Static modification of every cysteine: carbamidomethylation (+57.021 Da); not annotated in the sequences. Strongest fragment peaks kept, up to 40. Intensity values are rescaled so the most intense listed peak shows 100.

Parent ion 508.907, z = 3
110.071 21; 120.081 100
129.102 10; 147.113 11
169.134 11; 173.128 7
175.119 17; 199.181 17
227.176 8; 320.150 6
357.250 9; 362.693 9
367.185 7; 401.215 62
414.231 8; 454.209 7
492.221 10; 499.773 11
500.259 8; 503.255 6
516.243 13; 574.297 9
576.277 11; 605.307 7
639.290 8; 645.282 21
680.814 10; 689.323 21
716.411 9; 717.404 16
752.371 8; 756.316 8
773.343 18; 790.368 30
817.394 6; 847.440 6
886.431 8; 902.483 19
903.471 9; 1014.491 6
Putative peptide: FPEHQLQEDPER
How sure: 99%
Alternative assignments: none in contention
Theoretical neutral mass: 1523.7005 Da
Order not fixed by the main ion series: P2-E3, P10-E11
Assigned peaks: imm(H) at 110.071 | imm(F) at 120.081 | y1 at 175.119 | b5++ at 320.150 | y3 at 401.215 | int(PEHQ) at 492.221 | y4 at 516.243 | y9++ at 576.277 | int(PEHQL) at 605.307 | b5 at 639.290 | y5 at 645.282 | y11-NH3++ at 680.814 | y11++ at 689.323 | b6 at 752.371 | y6-NH3 at 756.316 | y6 at 773.343 | y7 at 886.431 | y8 at 1014.491

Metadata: The biological material was derived from Scophthalmus maximus. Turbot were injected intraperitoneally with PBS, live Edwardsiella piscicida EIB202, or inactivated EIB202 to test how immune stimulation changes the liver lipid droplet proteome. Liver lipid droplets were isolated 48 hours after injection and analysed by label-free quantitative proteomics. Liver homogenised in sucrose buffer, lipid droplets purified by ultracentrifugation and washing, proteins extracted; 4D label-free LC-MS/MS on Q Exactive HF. The sample: material: liver lipid droplets; time: 48 hours post-injection; treatment: PBS injection (control). Proteins were subjected to digestion with trypsin. Tandem mass spectra were obtained on Q Exactive HF by means of HCD fragmentation.